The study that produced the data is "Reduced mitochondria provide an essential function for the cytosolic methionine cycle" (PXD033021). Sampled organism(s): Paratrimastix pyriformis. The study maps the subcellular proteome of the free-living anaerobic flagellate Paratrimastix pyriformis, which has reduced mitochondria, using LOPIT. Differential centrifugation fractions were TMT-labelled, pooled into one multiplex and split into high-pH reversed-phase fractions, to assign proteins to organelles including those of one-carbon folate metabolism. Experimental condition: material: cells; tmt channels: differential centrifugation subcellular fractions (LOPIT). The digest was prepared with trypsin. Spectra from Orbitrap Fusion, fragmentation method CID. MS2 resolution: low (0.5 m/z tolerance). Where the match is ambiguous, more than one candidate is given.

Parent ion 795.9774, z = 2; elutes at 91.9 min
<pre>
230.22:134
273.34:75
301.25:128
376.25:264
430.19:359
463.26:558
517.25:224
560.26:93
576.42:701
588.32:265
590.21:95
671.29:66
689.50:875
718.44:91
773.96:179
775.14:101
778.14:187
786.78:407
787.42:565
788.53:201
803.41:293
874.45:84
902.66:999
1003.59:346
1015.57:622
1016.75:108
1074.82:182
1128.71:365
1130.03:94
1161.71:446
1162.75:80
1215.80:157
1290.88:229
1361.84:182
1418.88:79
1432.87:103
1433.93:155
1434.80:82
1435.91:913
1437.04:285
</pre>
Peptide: [+229.1629]-AESATNVILSK[+229.1629]
P(correct): 0.99
Theoretical neutral mass: 1589.9394 Da | Share of listed intensity explained: 71% | Bond coverage: 10 of 10 | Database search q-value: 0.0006 | Protein: T-complex protein 1 subunit gamma (PAPYR_254, A0ABQ8UV95) | Residues: 261-271 | Measured neutral mass: 1589.940 Da | Order taken from the database: none
Assigned peaks: a1 at 273.34; b1 at 301.25; y1 at 376.25; b2 at 430.19; y2 at 463.26; b3 at 517.25; a4 at 560.26; y3 at 576.42; b4 at 588.32; b5-H2O at 671.29; y4 at 689.50; precursor-H2O++ at 787.42; b6 at 803.41; a7 at 874.45; y6 at 902.66; y7 at 1003.59; b8 at 1015.57; b8 isotope at 1016.75; y8 at 1074.82; b9 at 1128.71; y9 at 1161.71; y9 isotope at 1162.75; b10 at 1215.80; y10 at 1290.88